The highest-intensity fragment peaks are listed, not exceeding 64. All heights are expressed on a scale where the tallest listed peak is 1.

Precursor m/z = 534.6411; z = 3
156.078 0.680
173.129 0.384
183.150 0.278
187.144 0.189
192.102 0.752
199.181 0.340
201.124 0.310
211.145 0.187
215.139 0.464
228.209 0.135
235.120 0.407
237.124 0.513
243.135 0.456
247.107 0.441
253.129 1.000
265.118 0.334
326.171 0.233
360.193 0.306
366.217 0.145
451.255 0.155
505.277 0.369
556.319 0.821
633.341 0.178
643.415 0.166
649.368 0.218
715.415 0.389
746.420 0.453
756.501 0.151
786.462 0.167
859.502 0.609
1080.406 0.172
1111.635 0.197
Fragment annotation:
253.13 y2+
556.32 y10++
156.08 y1+
237.12 a2+
215.14 int TL
247.11 b2-H2O+
235.12 y2-H2O+
265.12 b2+
360.19 b3-H2O+
183.15 int IP-CO
326.17 int PID
1111.64 y10+
187.14 int TL-CO
211.15 int IP
633.34 int PIDHGL
786.46 y7+
451.26 y8++
366.22 y3+
Rank 1: YTLIPIDHGLILPH
Match confidence: near certain, 99%
Not ruled out: n/a
Monoisotopic mass: 1600.8977 Da
Mass error: +2.3 ppm
Share of listed intensity explained: 58%
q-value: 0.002
Measured neutral mass: 1600.901 Da
Termini: one end was not made by the enzyme
Order not shown by the fragments: Y1-T2, P5-I6, H8-I11

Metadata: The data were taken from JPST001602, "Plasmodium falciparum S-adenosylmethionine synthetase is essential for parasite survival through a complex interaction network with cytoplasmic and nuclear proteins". Conditions of this sample: organism: Plasmodium falciparum; strain: NF54; extract: streptavidin pull-down of biotinylated proteins; method: nanoLC-MS/MS Orbitrap Exploris 480 DDA positive mode. Protease used: trypsin. Fragment ions were generated by HCD.